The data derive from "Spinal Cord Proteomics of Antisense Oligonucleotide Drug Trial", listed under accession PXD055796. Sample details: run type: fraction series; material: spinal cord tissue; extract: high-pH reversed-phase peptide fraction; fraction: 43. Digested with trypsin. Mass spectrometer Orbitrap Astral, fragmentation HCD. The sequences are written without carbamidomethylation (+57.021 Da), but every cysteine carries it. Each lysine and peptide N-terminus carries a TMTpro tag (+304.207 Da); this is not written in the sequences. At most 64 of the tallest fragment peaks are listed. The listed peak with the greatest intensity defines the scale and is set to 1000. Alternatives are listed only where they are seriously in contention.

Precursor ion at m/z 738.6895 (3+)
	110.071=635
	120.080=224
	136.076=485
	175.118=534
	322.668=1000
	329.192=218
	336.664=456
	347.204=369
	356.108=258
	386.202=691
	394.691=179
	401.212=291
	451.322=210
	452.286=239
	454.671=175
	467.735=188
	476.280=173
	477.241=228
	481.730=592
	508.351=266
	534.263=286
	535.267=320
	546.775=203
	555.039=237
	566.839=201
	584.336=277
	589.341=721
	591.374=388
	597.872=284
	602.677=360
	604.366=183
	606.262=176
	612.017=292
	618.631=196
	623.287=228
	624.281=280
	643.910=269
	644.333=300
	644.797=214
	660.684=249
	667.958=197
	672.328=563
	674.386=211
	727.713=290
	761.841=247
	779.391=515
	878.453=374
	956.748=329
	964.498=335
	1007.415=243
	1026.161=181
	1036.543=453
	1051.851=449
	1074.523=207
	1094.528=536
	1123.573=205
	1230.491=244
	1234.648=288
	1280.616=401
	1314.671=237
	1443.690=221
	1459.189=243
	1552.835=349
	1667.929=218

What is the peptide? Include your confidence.
DDHVYWTDVSTDTISR (99%)

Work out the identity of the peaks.
110.071 -> imm H, 136.076 -> imm Y, 175.118 -> y1, 336.664 -> b3^2, 386.202 -> b4^2, 467.735 -> b5^2, 476.280 -> y4, 535.267 -> b2, 644.333 -> a3, 672.328 -> b3, 779.391 -> y7, 878.453 -> y8, 1094.528 -> y10, 1280.616 -> y11, 1443.690 -> y12